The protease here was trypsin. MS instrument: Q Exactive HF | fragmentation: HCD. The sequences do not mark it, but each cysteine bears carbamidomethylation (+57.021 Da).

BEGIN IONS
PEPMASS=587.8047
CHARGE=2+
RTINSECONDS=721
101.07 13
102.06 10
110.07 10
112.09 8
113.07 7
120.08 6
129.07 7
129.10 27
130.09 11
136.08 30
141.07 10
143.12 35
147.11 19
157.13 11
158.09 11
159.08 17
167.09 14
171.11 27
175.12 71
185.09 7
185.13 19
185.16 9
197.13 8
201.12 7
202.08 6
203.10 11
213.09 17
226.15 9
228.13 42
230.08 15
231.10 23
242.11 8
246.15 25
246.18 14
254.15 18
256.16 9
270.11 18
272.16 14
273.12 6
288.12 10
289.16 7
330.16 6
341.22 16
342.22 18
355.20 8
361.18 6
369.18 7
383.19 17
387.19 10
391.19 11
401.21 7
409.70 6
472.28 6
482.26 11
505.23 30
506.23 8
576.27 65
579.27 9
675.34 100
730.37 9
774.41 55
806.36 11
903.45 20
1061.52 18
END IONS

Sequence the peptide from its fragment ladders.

Neutral mass 1173.595 Da (precursor m/z 587.8047, 2+).

y series, reading in from the C-terminus, initial value water plus a proton (19.018):
y1 175.12: +156.10 = R
y(n) 505.23: +330.11 = a gap that this step does not resolve
y(n) 576.27: +71.04 = A
y(n) 675.34: +99.07 = V
y(n) 774.41: +99.07 = V
y(n) 903.45: +129.04 = E
y(n) 1061.52: +158.07 = possibly A + S, or G + T
The whole peptide (MH+) lies 113.08 above the last y ion, matching L/I

Take a proton (1.007) as the start and read the b series from the N-terminus:
b2 171.11: +170.10 = possibly A + V, or G + L/I
b3 272.16: +101.05 = T
b4 401.21: +129.05 = E

Between the cleavages of b 171.11 and y 1061.52, by the precursor mass: 57.02 = G

What the steps support is LGTEVVA{330.11}R; they leave the rest open. L stands for leucine or isoleucine, which have the same mass.

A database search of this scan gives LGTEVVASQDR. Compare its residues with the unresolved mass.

The gap of 330.11 is SQD, calculated 330.118.
The peptide's calculated mass is 1173.599 Da.

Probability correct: 99%
Peak assignments:
101.07 → imm. Q
102.06 → imm. E
112.09 → imm. R-NH3
141.07 → int. GT-H2O
143.12 → a2
158.09 → y1-NH3
159.08 → int. GT
171.11 → b2
175.12 → y1
203.10 → int. TE-CO
213.09 → int. TE-H2O
231.10 → int. TE
254.15 → b3-H2O
270.11 → int. GTE-H2O
272.16 → b3
273.12 → y2-NH3
288.12 → int. GTE
330.16 → int. TEV
383.19 → b4-H2O
387.19 → int. GTEV
401.21 → b4
482.26 → b5-H2O
505.23 → y4
576.27 → y5
675.34 → y6
774.41 → y7
903.45 → y8
1061.52 → y10